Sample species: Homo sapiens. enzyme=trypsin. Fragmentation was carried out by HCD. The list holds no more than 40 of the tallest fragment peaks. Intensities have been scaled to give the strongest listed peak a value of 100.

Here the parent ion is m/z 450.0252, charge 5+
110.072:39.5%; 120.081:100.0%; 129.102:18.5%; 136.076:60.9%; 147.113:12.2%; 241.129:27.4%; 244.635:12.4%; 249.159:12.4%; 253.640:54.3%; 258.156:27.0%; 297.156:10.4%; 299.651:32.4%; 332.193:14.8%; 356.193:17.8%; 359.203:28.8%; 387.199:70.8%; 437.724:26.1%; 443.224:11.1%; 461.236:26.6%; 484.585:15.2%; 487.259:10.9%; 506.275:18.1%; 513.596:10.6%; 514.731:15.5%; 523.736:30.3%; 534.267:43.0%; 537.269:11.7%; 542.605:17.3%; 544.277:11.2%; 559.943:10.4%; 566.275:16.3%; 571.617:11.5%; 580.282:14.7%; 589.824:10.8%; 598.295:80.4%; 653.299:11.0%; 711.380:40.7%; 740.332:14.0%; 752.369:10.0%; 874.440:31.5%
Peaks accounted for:
- 147.113: y(1) +K
- 332.193: y(3) +NA
- 461.236: y(4) +E
- 598.295: y(5) +H
- 299.651: y(5)++
- 711.380: y(6) +I
- 356.193: y(6)++
- 874.440: y(7) +Y
- 437.724: y(7)++
- 487.259: y(8)++ +V
- 544.277: y(9)++ +N
- 484.585: y(12)+++ +HNI
- 513.596: y(13)+++ +S
- 542.605: y(14)+++ +S
- 571.617: y(15)+++ +S
- 258.156: b(2) +TR
- 387.199: b(3) +E
- 534.267: b(4) +F
- 523.736: b(9)++
- 580.282: b(10)++ +I
- 129.102: y(1)-H2O
- 443.224: y(4)-H2O
- 241.129: b(2)-NH3
- 514.731: b(9)-H2O++
- 359.203: a(3)
- 506.275: a(4)
- 110.072: imm. H
- 120.081: imm. F
- 136.076: imm. Y
Suggested sequence: TREFSSSHNINVYIHENAK - almost certain, 99%
Mods: none | Formula: C97H148N30O32 | Calculated mass: 2245.0876 Da | Mass error: +0.9 ppm | Cleavages seen: 15 of 18 | Source protein: Insulin-like peptide INSL6 (INSL6, Q9Y581) | Residues: 128-146 | Taxon: Homo sapiens | Stretches of unproven order: T1-R2, H8-N9, N17-A18